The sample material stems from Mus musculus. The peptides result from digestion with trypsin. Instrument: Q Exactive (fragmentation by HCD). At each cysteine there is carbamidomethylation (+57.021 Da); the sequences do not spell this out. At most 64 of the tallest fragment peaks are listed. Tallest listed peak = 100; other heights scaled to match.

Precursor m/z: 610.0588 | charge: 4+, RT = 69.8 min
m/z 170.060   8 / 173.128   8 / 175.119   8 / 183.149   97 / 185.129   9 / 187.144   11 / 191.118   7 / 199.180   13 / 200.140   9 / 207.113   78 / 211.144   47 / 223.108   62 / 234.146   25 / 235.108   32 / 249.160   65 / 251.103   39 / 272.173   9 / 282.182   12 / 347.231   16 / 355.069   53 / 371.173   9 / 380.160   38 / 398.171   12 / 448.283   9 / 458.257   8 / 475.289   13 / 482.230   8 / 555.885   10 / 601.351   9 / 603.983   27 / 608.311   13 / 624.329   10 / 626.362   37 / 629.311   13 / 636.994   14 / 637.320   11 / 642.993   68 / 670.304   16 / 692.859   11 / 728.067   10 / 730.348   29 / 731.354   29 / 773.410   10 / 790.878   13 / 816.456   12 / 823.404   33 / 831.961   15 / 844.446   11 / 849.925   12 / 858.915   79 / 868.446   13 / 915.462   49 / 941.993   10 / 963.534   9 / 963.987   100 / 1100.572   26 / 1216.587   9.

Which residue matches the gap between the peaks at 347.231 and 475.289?
The gap is 128.058, which matches glutamine (Q), residue mass 128.059.

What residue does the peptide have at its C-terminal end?
Lysine, i.e. K.

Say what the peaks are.
234.146 y2; 347.231 y3; 475.289 y4; 816.456 y7; 963.534 y8; 1100.572 y9; 624.329 y10++; 692.859 y11++; 823.404 y13++; 858.915 y14++; 915.462 y15++; 963.987 y16++; 642.993 y16+++; 235.108 b2; 398.171 b3; 608.311 b5; 458.257 y4-NH3; 849.925 y14-H2O++; 380.160 b3-H2O; 207.113 a2; 183.149 int(IP-CO); 185.129 int(LA); 211.144 int(IP); 223.108 int(SY-CO); 251.103 int(SY); 282.182 int(PLA)

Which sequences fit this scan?
FSYIPLATCHFHFNNLQLSK
Certainty: secure, 99%
Alternatives: nothing close